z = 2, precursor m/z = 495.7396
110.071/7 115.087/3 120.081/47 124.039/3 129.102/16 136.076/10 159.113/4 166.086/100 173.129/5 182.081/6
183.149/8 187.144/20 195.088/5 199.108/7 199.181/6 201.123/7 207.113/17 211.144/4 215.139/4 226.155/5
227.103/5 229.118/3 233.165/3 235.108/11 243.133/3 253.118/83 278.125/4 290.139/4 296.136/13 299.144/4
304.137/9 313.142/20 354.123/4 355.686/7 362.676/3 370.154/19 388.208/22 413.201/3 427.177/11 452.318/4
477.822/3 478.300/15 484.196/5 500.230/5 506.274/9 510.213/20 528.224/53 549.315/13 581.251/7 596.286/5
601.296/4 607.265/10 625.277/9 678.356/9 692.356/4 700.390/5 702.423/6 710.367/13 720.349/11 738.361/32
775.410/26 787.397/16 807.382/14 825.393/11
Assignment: TMHGTPISF [0.99]
PTMs: none | Molecular formula: C44H67N11O13S | Mass error: +0.6 ppm | Share of listed intensity explained: 66% | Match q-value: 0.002 | Protein: Stabilin-1 (STAB1, Q9NY15) | Location: 1818-1826 | Organism: Homo sapiens
Labelled peaks:
mz,ion
166.086,y1
253.118,y2
370.154,b3
427.177,b4
528.224,b5
625.277,b6
313.142,b6++
738.361,b7
825.393,b8
413.201,b8++
235.108,y2-H2O
510.213,b5-H2O
607.265,b6-H2O
304.137,b6-H2O++
720.349,b7-H2O
807.382,b8-H2O
500.230,a5
710.367,a7
173.129,int IS-CO
183.149,int PI-CO
195.088,int HG
199.108,int TP
201.123,int IS
211.144,int PI
278.125,int HGT-H2O
296.136,int HGT
110.071,immonium H
120.081,immonium F

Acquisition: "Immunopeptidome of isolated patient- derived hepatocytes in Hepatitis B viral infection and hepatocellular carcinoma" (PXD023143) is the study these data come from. The sample was sourced from Homo sapiens. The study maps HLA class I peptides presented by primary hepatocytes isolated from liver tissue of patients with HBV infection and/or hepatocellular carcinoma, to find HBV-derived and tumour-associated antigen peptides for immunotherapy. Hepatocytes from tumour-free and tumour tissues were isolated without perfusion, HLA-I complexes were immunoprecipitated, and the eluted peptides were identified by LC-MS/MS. Recorded for this sample: extract: HLA-I bound peptides (immunoprecipitation). These peptides were analyzed without prior protease digestion. Tandem mass spectra were obtained on Orbitrap Fusion Lumos by means of HCD fragmentation.